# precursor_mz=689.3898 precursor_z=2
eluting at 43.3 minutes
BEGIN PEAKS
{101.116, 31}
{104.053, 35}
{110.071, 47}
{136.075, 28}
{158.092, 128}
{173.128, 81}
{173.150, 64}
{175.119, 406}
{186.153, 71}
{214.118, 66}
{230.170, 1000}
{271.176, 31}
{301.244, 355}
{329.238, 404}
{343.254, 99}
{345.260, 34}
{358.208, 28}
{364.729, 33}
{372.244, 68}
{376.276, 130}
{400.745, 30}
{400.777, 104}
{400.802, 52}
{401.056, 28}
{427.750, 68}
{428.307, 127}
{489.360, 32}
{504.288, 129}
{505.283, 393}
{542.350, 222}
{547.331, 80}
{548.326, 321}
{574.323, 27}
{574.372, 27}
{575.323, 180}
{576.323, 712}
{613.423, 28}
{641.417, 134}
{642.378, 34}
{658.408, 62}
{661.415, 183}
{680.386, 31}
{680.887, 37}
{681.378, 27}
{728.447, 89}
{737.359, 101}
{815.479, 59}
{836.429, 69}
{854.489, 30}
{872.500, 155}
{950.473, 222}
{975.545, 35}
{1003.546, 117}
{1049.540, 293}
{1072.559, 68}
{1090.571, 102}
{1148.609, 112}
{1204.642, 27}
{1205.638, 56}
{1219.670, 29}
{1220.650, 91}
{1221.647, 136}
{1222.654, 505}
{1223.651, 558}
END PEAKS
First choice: [TMT6plex]-VVNVSSGMSLR, probability 0.99
Modifications: a TMT 6/10/11-plex tag on the N-terminus | Calculated monoisotopic mass: 1376.7649 Da | Share of listed intensity explained: 48% | Bonds covered: 10 of 10 | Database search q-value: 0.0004 | Observed mass: 1376.765 Da | Residues the ladder does not order: none
Peak identities: 104.053 is imm M, 158.092 is y1-NH3, 175.119 is y1, 230.170 is tag ion, 271.176 is y2-NH3, 301.244 is a1, 329.238 is b1, 358.208 is y3-NH3, 428.307 is b2, 542.350 is b3, 613.423 is a4, 641.417 is b4, 680.386 is precursor-H2O++, 680.887 is precursor-H2O++ 13C, 728.447 is b5, 737.359 is y7, 815.479 is b6, 836.429 is y8, 854.489 is b7-H2O, 872.500 is b7, 950.473 is y9, 975.545 is a8, 1003.546 is b8, 1049.540 is y10, 1072.559 is b9-H2O, 1090.571 is b9

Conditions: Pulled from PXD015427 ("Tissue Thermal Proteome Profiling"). Origin (species): Rattus norvegicus. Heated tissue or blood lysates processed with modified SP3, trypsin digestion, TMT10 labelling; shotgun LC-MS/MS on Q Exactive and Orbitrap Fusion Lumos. The peptides result from digestion with trypsin. How were the ions fragmented? By HCD.